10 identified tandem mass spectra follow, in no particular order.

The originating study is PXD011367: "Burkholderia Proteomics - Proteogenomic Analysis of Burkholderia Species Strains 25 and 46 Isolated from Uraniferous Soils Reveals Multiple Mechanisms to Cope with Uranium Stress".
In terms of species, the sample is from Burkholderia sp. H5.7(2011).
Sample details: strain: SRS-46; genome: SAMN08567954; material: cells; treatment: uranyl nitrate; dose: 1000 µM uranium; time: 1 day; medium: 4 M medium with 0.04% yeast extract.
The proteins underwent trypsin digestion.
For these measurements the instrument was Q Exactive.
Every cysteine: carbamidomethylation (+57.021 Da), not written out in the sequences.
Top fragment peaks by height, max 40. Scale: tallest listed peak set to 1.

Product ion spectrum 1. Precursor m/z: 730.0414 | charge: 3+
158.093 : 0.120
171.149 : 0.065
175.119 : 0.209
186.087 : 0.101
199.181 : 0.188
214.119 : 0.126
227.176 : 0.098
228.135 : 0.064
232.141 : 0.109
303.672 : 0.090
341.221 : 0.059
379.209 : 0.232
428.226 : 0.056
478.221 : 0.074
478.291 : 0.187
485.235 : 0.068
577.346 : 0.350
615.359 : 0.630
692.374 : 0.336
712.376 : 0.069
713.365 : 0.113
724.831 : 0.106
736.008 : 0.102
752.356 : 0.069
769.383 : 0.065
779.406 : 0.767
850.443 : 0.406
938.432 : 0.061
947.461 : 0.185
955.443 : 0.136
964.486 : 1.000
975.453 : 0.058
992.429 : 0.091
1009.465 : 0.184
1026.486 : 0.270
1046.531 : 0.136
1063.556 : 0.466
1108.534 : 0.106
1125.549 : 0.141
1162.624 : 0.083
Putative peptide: LLNENGQEGAVVNASDVVFGR, 99%
Monoisotopic mass: 2187.0920 Da
Precursor mass error: +4.7 ppm
Bonds covered: 14 of 20
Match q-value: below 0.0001
From protein: Large ribosomal subunit protein uL4 (rplD, A0A095FSX4)
Neutral mass: 2187.102 Da
Order not shown by the fragments: E4-Q7, E8-G9
Marked peaks: y1-NH3 (158.09); y1 (175.12); int GQ (186.09); a2 (199.18); int VN (214.12); b2 (227.18); int LN (228.14); y2 (232.14); b3 (341.22); y3 (379.21); y5 (577.35); y6 (692.37); b7-NH3 (752.36); b7 (769.38); y7 (779.41); y8 (850.44); y9-NH3 (947.46); b9 (955.44); y9 (964.49); b10-NH3 (1009.47); b10 (1026.49); y10-NH3 (1046.53); y10 (1063.56); b11-NH3 (1108.53); b11 (1125.55); y11 (1162.62)

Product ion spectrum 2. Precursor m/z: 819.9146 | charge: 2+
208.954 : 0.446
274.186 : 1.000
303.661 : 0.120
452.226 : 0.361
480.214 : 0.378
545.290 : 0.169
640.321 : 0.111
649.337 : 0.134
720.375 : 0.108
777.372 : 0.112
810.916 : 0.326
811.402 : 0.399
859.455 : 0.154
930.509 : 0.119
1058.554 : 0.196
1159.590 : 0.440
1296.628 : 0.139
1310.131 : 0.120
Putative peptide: AEAAHTQATQALGDVR, 90%
Monoisotopic mass: 1637.8121 Da
Precursor mass error: +1.5 ppm
Bonds covered: 5 of 15
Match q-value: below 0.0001
Neutral mass: 1637.815 Da
Order not shown by the fragments: A1-H5, T9-D14, V15-R16
Marked peaks: y2 (274.19); a5 (452.23); b5 (480.21); y12-NH3²⁺ (640.32); prec-H2O²⁺ (810.92); prec-NH3²⁺ (811.40); y8 (859.46); y9 (930.51); y10 (1058.55); y11 (1159.59)

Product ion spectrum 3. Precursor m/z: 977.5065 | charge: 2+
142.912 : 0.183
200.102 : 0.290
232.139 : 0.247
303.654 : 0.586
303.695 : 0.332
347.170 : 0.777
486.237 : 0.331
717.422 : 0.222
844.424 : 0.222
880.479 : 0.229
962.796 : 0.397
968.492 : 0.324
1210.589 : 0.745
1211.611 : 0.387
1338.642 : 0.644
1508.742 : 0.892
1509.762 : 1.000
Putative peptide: QAFVGLQSDQYGTLTLGR, 90%
Monoisotopic mass: 1952.9956 Da
Precursor mass error: +1.5 ppm
Bonds covered: 8 of 17
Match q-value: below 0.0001
Neutral mass: 1952.998 Da
Order not shown by the fragments: Q1-A2, V4-L6, S8-Q10, G12-L14, T15-L16, G17-R18
Marked peaks: b2 (200.10); y2 (232.14); b3 (347.17); b5-NH3 (486.24); y7 (717.42); y8 (880.48); prec-H2O²⁺ (968.49); y11 (1210.59); y12 (1338.64); b14 (1508.74)

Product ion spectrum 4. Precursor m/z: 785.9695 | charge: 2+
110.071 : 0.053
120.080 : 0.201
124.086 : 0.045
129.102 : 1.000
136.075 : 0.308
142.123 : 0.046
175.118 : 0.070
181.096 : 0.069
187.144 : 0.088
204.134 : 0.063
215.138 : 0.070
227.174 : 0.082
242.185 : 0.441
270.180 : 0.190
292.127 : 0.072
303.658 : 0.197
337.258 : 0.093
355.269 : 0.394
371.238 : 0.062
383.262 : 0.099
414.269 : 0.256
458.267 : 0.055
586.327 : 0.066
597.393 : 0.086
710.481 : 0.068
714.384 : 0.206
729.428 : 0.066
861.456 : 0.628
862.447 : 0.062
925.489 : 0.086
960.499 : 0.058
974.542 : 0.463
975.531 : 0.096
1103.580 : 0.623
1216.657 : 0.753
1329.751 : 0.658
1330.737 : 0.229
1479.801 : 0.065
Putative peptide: LKILEIFQQSPVR, 99%
Monoisotopic mass: 1569.9243 Da
Precursor mass error: +0.1 ppm
Bonds covered: 11 of 12
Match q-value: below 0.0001
Neutral mass: 1569.924 Da
Order not shown by the fragments: P11-V12
Marked peaks: imm F (120.08); y1 (175.12); int IL (227.17); b2 (242.19); b3-H2O (337.26); b3 (355.27); y3 (371.24); y4 (458.27); y5 (586.33); b5 (597.39); b6 (710.48); y6 (714.38); y12²⁺ (729.43); y7 (861.46); y8 (974.54); y9 (1103.58); y10 (1216.66); y11 (1329.75)

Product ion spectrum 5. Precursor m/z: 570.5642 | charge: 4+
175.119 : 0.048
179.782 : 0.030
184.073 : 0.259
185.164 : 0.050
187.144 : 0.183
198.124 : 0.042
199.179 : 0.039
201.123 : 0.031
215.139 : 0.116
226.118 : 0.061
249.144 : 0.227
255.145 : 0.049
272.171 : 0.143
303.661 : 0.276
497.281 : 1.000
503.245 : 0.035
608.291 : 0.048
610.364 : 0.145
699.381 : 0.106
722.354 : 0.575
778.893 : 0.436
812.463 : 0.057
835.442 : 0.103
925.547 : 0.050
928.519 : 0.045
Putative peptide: SKATDQAEDRILDILLPQPR, 90%
Monoisotopic mass: 2278.2281 Da
Precursor mass error: -0.2 ppm
Bonds covered: 8 of 19
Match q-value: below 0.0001
Neutral mass: 2278.228 Da
Order not shown by the fragments: S1-D5, Q6-I11, L12-D13, P17-Q18
Marked peaks: y1 (175.12); b2-H2O (198.12); int PQ (226.12); y4²⁺ (249.14); y2-NH3 (255.15); y2 (272.17); y4 (497.28); b5 (503.25); b11²⁺ (608.29); y5 (610.36); b13²⁺ (722.35); b14²⁺ (778.89); b15²⁺ (835.44)

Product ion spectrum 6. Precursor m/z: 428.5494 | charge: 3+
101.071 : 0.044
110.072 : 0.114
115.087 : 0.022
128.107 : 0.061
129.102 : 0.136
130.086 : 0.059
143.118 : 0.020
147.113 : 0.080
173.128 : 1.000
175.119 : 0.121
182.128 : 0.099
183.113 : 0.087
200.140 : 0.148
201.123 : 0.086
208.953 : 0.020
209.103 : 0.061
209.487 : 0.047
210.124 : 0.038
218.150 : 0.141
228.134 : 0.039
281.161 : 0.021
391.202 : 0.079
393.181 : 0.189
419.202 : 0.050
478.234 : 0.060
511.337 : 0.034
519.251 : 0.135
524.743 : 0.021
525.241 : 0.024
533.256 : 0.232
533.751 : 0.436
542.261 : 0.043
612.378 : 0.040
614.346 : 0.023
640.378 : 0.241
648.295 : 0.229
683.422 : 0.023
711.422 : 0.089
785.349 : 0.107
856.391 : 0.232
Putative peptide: SIQVAHEQSER, 99%
Monoisotopic mass: 1282.6266 Da
Precursor mass error: -0.2 ppm
Bonds covered: 7 of 10
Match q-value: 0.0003
Neutral mass: 1282.626 Da
Order not shown by the fragments: S1-I2, Q8-E10
Marked peaks: imm Q (101.07); imm H (110.07); a2 (173.13); y1 (175.12); b2-H2O (183.11); int QV-CO (200.14); b2 (201.12); int AH (209.10); int QV (228.13); y6²⁺ (393.18); y8²⁺ (478.23); y4 (519.25); y9-H2O²⁺ (533.26); y9-NH3²⁺ (533.75); y9²⁺ (542.26); y5 (648.30); y6 (785.35); y7 (856.39)

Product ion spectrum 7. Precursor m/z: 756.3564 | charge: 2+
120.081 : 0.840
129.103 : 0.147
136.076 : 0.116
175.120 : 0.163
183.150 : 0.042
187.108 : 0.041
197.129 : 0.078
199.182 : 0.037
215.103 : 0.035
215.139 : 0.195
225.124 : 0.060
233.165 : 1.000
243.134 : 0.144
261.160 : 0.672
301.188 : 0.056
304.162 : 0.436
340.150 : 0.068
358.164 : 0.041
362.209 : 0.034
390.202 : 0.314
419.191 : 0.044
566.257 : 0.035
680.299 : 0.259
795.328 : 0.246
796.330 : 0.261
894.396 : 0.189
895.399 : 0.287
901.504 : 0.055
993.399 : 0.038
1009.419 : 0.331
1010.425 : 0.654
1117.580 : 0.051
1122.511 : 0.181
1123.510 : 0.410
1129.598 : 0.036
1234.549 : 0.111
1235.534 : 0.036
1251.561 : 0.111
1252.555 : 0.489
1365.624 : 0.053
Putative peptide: FLEIDVDNFDER, 99%
Monoisotopic mass: 1510.6940 Da
Precursor mass error: +2.8 ppm
Bonds covered: 10 of 11
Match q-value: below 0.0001
Neutral mass: 1510.698 Da
Order not shown by the fragments: F1-L2
Marked peaks: imm F (120.08); y1 (175.12); int DV-CO (187.11); int DV (215.10); int LE-CO (215.14); int LE-H2O (225.12); a2 (233.17); int LE (243.13); b2 (261.16); y2 (304.16); int EID-H2O (340.15); int EID (358.16); a3 (362.21); b3 (390.20); y3 (419.19); y4 (566.26); y5 (680.30); y6 (795.33); y7 (894.40); y8 (1009.42); y9 (1122.51); y10 (1251.56)

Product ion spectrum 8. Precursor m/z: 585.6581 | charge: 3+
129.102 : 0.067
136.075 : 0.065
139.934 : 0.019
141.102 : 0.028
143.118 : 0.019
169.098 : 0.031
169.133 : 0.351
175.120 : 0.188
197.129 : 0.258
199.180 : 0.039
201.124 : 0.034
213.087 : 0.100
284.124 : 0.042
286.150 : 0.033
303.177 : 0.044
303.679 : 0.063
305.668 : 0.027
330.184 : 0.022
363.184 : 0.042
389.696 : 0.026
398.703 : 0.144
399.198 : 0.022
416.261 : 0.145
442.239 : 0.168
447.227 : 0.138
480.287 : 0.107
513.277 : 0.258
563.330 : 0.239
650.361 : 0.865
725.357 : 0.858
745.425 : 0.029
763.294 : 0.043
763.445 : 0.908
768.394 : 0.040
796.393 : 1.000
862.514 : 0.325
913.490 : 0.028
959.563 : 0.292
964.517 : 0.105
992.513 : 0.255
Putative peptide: ARVDAPDAPVLSFLQR, 99%
Monoisotopic mass: 1753.9475 Da
Precursor mass error: +2.8 ppm
Bonds covered: 12 of 15
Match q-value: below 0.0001
Neutral mass: 1753.952 Da
Order not shown by the fragments: A1-D4
Marked peaks: int AP-CO (141.10); int AP (169.10); int PV-CO (169.13); y1 (175.12); int PV (197.13); int LS (201.12); int PD (213.09); int DAP (284.12); y2-NH3 (286.15); y2 (303.18); b6²⁺ (305.67); b7²⁺ (363.18); b8-H2O²⁺ (389.70); b8²⁺ (398.70); y3 (416.26); b4 (442.24); b9²⁺ (447.23); y8²⁺ (480.29); b5 (513.28); y4 (563.33); y5 (650.36); b7 (725.36); y6 (763.45); a8 (768.39); b8 (796.39); y7 (862.51); y8 (959.56); a10 (964.52); b10 (992.51)

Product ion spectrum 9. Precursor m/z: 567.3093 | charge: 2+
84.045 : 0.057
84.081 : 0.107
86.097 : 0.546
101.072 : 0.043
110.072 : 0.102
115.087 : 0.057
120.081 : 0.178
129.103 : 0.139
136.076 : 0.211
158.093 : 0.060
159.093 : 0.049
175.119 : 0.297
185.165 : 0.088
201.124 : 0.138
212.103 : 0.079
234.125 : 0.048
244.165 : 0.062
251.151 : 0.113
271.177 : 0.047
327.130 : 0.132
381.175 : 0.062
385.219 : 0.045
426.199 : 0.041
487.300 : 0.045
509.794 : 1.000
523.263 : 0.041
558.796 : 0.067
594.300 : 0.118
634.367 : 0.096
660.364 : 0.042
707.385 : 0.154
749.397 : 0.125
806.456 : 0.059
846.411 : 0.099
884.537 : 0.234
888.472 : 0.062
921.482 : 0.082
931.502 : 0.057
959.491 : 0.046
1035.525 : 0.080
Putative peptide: DLRDFAGALR, 99%
Monoisotopic mass: 1132.5989 Da
Precursor mass error: +4.5 ppm
Bonds covered: 6 of 9
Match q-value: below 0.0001
From protein: Indole-3-glycerol phosphate synthase (trpC, A0AB73FWW5)
Neutral mass: 1132.604 Da
Order not shown by the fragments: L2-R3, A6-A8
Marked peaks: imm L/I (86.10); imm F (120.08); y1-NH3 (158.09); y1 (175.12); a2 (201.12); y2-NH3 (271.18); b3 (385.22); y5 (487.30); y9²⁺ (509.79); prec-NH3²⁺ (558.80); y6 (634.37); y7 (749.40); b8 (846.41); y8-NH3 (888.47); a9 (931.50); b9 (959.49)

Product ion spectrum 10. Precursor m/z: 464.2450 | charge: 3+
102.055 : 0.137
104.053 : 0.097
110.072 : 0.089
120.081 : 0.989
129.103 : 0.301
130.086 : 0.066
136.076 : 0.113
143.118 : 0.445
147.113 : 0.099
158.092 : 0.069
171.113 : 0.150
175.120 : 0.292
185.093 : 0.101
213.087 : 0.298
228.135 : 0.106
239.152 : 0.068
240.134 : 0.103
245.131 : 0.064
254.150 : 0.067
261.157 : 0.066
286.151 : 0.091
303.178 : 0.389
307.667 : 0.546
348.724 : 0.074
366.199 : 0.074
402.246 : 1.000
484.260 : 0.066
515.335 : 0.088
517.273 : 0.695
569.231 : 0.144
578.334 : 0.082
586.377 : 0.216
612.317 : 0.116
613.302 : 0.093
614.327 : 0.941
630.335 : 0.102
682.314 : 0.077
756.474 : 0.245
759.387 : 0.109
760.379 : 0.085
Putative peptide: QKLMEFPDVGAR, 99%
Monoisotopic mass: 1389.7075 Da
Precursor mass error: +4.1 ppm
Bonds covered: 5 of 11
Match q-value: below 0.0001
Neutral mass: 1389.713 Da
Order not shown by the fragments: Q1-F6, G10-A11
Marked peaks: imm E (102.06); imm M (104.05); imm F (120.08); y1-NH3 (158.09); y1 (175.12); int PD-CO (185.09); int PD (213.09); int VGA (228.14); b2-H2O (239.15); b2-NH3 (240.13); int LM (245.13); y3-NH3 (286.15); y3 (303.18); y6²⁺ (307.67); y4 (402.25); b4-NH3 (484.26); y5 (517.27); b5-H2O (612.32); b5-NH3 (613.30); y6 (614.33); b6-H2O (759.39)